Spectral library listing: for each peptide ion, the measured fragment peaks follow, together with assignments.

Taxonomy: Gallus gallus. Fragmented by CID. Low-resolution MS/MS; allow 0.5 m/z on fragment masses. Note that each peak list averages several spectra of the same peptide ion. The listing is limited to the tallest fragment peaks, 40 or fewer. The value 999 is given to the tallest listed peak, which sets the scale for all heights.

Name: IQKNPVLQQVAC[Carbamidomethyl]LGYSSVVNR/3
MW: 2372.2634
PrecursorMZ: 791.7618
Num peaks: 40
388.30 177 y3
487.40 145 y4
574.50 402 y5
575.40 118 y5+i
661.40 505 y6
662.40 154
680.40 149 b6
681.50 81 b6+i
690.50 131 b12^2
727.10 93 y13^2
733.10 111
738.50 114
747.10 418 b13^2
775.60 325 b14^2
776.50 89
779.70 93
780.20 118
782.20 106
824.40 417 y7
825.50 139 y7+i
847.60 107 y15^2
857.10 226 b15^2
881.50 999 y8
882.50 344 y8+i
900.70 211 b16^2
921.50 108 b8
944.10 108 b17^2
945.70 133 y17^2
984.70 88 b18-18^2
993.70 233 b18^2 or y18-18^2
994.60 290 y9
995.60 88 y9+i
1043.20 192 b19^2
1043.70 92
1066.80 219 y19^2
1100.30 94 b20^2
1154.50 225 y10
1155.60 106 y10+i
1225.60 267 y11
1226.60 125 y11+i
Confidence: confident, 99%

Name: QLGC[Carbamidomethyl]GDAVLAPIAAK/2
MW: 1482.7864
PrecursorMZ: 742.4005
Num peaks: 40
442.20 19 b4-17
499.40 263 y5
500.40 37 y5+i
570.40 237 y6
571.40 39 y6+i
613.30 51
614.20 84 b6-17
631.30 17 b6
683.40 300 y7
684.50 95 y7+i
685.20 156 b7-17
686.20 29 b7-17+i
702.30 19 b7
711.60 26
712.60 27
720.50 57
724.70 65
725.50 28
733.60 999 precursor-18^2
734.50 23
782.50 112 y8
783.50 74
784.20 196 b8-17
785.20 42 b8-17+i
801.30 48 b8
853.50 96 y9
854.50 28 y9+i
896.60 45
897.30 123 b9-17
898.30 32 b9-17+i
914.30 54 b9
967.50 57 b10-18
968.40 124 b10-17 or y10
969.40 32
985.40 81 b10
986.40 23 b10+i
1025.50 73 y11
1026.50 24 y11+i
1242.50 86 y13
1243.60 35 y13+i
Confidence: confident, 99%

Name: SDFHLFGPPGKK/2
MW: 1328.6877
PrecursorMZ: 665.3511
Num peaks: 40
285.20 81
380.30 65
398.30 83
437.30 42
459.30 51 a4
487.20 110 b4
491.00 172 y9^2
508.40 41 y5-18
526.40 165 y5
527.40 39 y5+i
547.00 51
555.50 57
564.60 999 y10^2
565.50 81
572.30 72 a5
583.40 338 y6
584.40 99 y6+i
592.60 83
600.30 336 b5
601.40 165 b5+i
602.40 51
617.10 45
628.50 34
647.70 69
656.60 276 precursor-18^2
729.30 38 b6-18
730.40 482 y7
731.50 204 y7+i
747.30 245 b6
748.40 82 b6+i
804.30 165 b7
805.40 64 b7+i
843.50 275 y8
844.50 116 y8+i
901.40 37 b8
980.50 45
981.50 46
1055.50 42 b10
1183.50 129 b11
1184.50 76 b11+i
Confidence: confident, 99%

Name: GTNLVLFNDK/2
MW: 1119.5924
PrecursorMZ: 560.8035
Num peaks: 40
262.20 41 y2
273.00 55 b3
358.20 146 a4
376.20 304 y3
386.10 236 b4
445.00 70
450.20 74
457.20 41 a5
467.20 112 b5-18
468.20 201 b5-17
481.90 95 y8^2
485.20 530 b5
486.30 75 b5+i
488.00 143
517.30 58
523.30 705 y4
524.30 114 y4+i
530.00 253
543.20 130
543.90 52
545.60 57
552.00 427 precursor-18^2
580.30 140 b6-18
581.30 121
598.30 390 b6
599.40 68 b6+i
636.30 999 y5
637.40 199 y5+i
647.50 73
693.50 58
727.30 54 b7-18
728.40 70 b7-17
735.40 713 y6
736.40 175 y6+i
745.30 213 b7
746.40 53 b7+i
761.40 50
848.50 78 y7
859.40 41 b8
962.50 78 y8
Confidence: confident, 99%

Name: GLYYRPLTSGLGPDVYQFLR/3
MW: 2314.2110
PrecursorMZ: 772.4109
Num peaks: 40
435.40 107
519.50 682 y8^2
548.00 408 y9^2
555.00 68 b10^2
563.40 152 y4
602.50 58 b11-18^2
604.40 74 y10^2
611.60 438 b11^2
631.10 168
633.00 88 y11^2
640.00 999 b12^2
653.40 86 b5
726.50 422 y5
727.50 129 y5+i
745.80 68 b14^2
760.60 87
795.60 266 b15^2
825.50 96 y6
832.20 126 y15^2
877.20 161 b16^2
910.30 61 y16^2
940.90 168 b17^2
941.50 108
991.70 116 y17^2
995.50 88
1014.70 166 b18^2
1037.50 700 y8
1038.50 271 y8+i
1051.50 59 b9
1071.20 360 b19^2
1071.70 152
1073.20 174 y18^2
1073.80 68
1094.50 373 y9
1095.60 157 y9+i
1108.50 107 b10
1221.60 280 b11
1222.60 124 b11+i
1278.60 323 b12
1279.60 168 b12+i
Confidence: confident, 99%